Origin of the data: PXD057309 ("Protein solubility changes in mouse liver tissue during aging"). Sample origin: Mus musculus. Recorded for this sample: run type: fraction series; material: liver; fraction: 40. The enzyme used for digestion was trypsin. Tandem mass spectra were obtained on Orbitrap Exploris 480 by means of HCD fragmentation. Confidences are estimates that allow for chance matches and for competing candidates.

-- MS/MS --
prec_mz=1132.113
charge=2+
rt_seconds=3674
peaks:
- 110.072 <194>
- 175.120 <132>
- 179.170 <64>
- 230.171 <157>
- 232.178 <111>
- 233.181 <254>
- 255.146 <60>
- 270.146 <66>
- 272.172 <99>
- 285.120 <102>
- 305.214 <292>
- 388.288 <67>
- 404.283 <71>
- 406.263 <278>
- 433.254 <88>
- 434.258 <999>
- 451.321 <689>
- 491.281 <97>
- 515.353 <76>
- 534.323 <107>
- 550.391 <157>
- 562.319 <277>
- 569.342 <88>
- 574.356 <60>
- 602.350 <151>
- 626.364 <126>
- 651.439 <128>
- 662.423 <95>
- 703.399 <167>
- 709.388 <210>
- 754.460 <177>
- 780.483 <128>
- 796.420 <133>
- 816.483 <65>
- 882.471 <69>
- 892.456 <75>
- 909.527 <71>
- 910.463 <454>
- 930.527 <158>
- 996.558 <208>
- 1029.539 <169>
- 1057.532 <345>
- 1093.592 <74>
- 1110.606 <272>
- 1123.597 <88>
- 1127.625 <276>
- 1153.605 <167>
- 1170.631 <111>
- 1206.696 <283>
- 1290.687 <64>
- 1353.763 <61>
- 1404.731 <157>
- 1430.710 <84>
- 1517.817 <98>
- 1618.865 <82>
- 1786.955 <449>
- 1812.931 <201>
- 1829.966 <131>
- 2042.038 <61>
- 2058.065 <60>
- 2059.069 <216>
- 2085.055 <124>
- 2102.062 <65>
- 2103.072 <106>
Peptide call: [+304.2071]-EGAFSNFPISEETVK[+304.2071] (confident, 99%)
Modified residues: a TMTpro tag on the N-terminus and a TMTpro tag on K15
Molecular formula: C90[13C]14H161N19[15N]4O32
Backbone bonds with an ion: 13 of 14
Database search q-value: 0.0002
Protein: Nucleolar RNA helicase 2 (Ddx21, Q9JIK5)
Location: 257-271
What each peak is: whole tag 305.214, a1 406.263, b1 434.258, y1 451.321, b2 491.281, a3 534.323, y2 550.391, b3 562.319, y3 651.439, b4 709.388, y4 780.483, b5 796.420, a6 882.471, b6-H2O 892.456, y5 909.527, b6 910.463, y6 996.558, a7 1029.539, b7 1057.532, precursor-NH3++ 1123.597, y8 1206.696, y9 1353.763, y14 1829.966